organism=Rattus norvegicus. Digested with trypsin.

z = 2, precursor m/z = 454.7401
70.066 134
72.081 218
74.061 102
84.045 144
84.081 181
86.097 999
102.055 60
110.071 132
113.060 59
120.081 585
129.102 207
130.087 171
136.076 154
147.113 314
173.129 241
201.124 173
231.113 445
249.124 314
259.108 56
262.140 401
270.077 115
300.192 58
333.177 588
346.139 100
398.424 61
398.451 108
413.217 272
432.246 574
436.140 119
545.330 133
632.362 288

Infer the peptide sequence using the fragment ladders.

Precursor (2+) at m/z 454.7401: neutral mass 907.466 Da.

y ladder as read from the C-terminus, with water plus a proton (19.018) as the base:
y1 147.113: +128.095 = K
y2 262.140: +115.027 = D
y3 333.177: +71.037 = A
y4 432.246: +99.069 = V
y5 545.330: +113.084 = L/I
y6 632.362: +87.032 = S
The whole peptide (MH+) lies 276.11 above the last y ion, matching a gap that fits E + F (order open)

Result: [gap 276.11]SLVADK, incomplete where a mass is shown. Mass does not tell L from I, so L stands for either.

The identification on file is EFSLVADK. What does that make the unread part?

EF accounts for the 276.11 gap (calc. 276.111).
Whole peptide: calculated 907.465 Da, measured 907.466.

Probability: 99%
Peak labels:
147.113	y1
262.140	y2
333.177	y3
432.246	y4
545.330	y5
632.362	y6
129.102	y1-H2O
130.087	y1-NH3
259.108	b2-H2O
346.139	b3-H2O
102.055	a1
249.124	a2
173.129	int SL-CO
201.124	int SL
300.192	int SLV
72.081	immonium V
84.045	immonium E-H2O
84.081	immonium K-NH3
86.097	immonium L/I
120.081	immonium F